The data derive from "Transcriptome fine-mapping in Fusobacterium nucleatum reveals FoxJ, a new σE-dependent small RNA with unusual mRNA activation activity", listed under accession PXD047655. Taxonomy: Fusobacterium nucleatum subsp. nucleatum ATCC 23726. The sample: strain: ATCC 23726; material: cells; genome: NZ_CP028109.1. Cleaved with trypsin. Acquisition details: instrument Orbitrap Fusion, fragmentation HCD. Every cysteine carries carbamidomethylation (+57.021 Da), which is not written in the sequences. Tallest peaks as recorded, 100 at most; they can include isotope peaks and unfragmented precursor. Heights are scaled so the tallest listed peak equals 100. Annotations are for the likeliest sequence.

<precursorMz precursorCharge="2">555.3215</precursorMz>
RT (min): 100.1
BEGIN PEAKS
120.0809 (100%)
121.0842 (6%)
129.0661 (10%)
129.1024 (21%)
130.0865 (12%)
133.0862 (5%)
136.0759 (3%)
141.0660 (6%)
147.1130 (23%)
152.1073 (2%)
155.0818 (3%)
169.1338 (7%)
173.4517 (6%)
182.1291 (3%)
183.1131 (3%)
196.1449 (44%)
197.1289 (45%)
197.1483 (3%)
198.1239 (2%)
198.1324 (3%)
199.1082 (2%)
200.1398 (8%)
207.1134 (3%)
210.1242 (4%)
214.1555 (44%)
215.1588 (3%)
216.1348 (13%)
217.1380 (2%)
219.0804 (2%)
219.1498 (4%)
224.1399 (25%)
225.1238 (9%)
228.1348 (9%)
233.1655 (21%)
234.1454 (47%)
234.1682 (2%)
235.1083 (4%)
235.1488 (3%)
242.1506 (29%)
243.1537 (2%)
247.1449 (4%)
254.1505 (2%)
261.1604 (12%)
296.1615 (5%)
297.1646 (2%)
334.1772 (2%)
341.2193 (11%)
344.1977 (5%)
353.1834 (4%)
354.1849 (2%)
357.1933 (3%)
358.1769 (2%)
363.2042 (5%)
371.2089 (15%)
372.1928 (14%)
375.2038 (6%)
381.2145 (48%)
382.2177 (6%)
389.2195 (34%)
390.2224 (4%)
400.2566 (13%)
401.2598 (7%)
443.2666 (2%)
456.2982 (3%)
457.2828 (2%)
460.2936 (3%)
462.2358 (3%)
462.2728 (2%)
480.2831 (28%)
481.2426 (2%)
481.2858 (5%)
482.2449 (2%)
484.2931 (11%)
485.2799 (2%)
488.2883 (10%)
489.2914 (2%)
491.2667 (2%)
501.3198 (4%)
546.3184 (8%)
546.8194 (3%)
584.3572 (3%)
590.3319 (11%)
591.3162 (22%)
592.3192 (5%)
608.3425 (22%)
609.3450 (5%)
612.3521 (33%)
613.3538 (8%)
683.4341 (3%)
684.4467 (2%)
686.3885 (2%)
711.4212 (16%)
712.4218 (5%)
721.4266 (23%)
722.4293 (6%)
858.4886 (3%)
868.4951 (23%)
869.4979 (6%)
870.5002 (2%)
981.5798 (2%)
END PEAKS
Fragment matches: 147.1130 is y1 +K; 234.1454 is y2 +S; 381.2145 is y3 +F; 480.2831 is y4 +V; 608.3425 is y5 +Q; 721.4266 is y6 +L; 868.4951 is y7 +F; 981.5798 is y8 +L; 242.1506 is b2 +QL; 389.2195 is b3 +F; 129.1024 is y1-H2O; 130.0865 is y1-NH3; 216.1348 is y2-H2O; 363.2042 is y3-H2O; 462.2728 is y4-H2O; 590.3319 is y5-H2O; 591.3162 is y5-NH3; 296.1615 is y5-NH3++; 224.1399 is b2-H2O; 225.1238 is b2-NH3; 371.2089 is b3-H2O; 372.1928 is b3-NH3; 484.2931 is b4-H2O; 485.2799 is b4-NH3; 612.3521 is b5-H2O; 711.4212 is b6-H2O; 858.4886 is b7-H2O; 214.1555 is a2; 546.3184 is parent-H2O++; 200.1398 is int QV-CO; 207.1134 is int FS-CO; 219.1498 is int VF-CO; 228.1348 is int QV; 233.1655 is int LF-CO; 235.1083 is int FS; 247.1449 is int VF; 261.1604 is int LF; 334.1772 is int VFS; 341.2193 is int LQV; 375.2038 is int QVF; 462.2358 is int QVFS; 488.2883 is int FLQV; 120.0809 is Imm-F; 121.0842 is Imm-F isotope; 215.1588 is a2 isotope; 217.1380 is y2-H2O isotope; 234.1682 is int LF-CO isotope; 235.1488 is y2 isotope; 243.1537 is b2 isotope; 382.2177 is y3 isotope; 390.2224 is b3 isotope; 481.2858 is y4 isotope; 489.2914 is int FLQV isotope; 546.8194 is parent-H2O++ isotope; 592.3192 is y5-NH3 isotope; 609.3450 is y5 isotope; 613.3538 is b5-H2O isotope; 712.4218 is b6-H2O isotope; 722.4293 is y6 isotope; 869.4979 is y7 isotope; 870.5002 is y7 2nd isotope
Candidate: QLFLQVFSK
Confidence: 99%
Matched intensity: 79%
Bonds covered: 8 of 8
From protein: TetR family transcriptional regulator (HMPREF0397_0081, D5RA46)
Residues whose order the peaks leave open: none